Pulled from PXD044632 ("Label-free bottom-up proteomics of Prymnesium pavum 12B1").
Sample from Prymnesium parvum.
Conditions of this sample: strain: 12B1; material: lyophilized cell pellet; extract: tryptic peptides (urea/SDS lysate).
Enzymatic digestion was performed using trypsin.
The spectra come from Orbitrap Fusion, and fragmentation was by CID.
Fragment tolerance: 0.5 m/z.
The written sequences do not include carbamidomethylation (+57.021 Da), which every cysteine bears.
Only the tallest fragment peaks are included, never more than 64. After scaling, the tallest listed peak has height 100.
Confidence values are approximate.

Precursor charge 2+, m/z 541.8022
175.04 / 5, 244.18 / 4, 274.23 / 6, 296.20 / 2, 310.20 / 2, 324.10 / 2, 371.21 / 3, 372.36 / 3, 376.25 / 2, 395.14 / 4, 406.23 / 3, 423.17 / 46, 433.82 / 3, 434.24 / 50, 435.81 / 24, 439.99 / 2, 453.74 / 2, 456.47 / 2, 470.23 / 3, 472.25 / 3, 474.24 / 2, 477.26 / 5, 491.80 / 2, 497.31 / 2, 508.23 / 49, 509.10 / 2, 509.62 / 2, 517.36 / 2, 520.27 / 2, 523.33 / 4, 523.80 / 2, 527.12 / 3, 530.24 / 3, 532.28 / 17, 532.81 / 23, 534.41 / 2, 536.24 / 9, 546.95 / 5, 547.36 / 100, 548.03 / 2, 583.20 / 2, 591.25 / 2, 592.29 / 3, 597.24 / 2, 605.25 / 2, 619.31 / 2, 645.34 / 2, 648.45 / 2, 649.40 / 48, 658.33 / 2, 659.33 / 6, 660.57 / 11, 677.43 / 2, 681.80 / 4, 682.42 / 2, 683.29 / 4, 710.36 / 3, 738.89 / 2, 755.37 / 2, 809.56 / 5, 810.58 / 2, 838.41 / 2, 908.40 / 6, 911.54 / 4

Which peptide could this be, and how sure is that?
- (-17.03)-QTPLILCVR (prob. 99%)

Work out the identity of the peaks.
175.04 (y1), 434.24 (y3), 547.36 (y4), 660.57 (y5), 435.81 (y7 2+), 310.20 (b3), 423.17 (b4), 536.24 (b5), 649.40 (b6), 809.56 (b7), 908.40 (b8), 530.24 (y4-NH3), 406.23 (b4-NH3), 532.81 (precursor-H2O 2+), 810.58 (b7 iso1)